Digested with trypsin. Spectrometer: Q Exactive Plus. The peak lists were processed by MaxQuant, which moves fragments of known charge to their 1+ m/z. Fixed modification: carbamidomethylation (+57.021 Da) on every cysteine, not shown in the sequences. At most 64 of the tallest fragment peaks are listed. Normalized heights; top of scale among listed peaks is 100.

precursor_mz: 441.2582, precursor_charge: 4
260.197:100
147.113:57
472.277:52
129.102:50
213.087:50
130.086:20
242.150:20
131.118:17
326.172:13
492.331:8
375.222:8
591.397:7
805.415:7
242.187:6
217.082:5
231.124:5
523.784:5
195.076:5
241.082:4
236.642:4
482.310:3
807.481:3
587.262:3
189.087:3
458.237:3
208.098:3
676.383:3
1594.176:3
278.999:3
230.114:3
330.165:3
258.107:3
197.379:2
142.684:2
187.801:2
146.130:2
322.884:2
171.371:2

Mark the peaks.
147.113 y1 | 260.197 y2 | 375.222 y3 | 472.277 y4 | 236.642 y4(2+) | 242.150 b2 | 587.262 b5 | 129.102 y1-H2O | 130.086 y1-NH3 | 242.187 y2-H2O | 523.784 b9-H2O(2+) | 189.087 internal ES-CO | 213.087 internal PD | 217.082 internal ES | 230.114 internal QE-CO | 258.107 internal QE | 326.172 internal LPD | 330.165 internal SEI | 492.331 internal KHLL

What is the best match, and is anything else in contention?
IQESEIVKHLLPDIK
Confidence: 99%

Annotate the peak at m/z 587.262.
It is b5 at m/z 587.262: the first 5 residues (IQESE), charge 1+.

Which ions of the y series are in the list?
y1, y2, y3 and y4.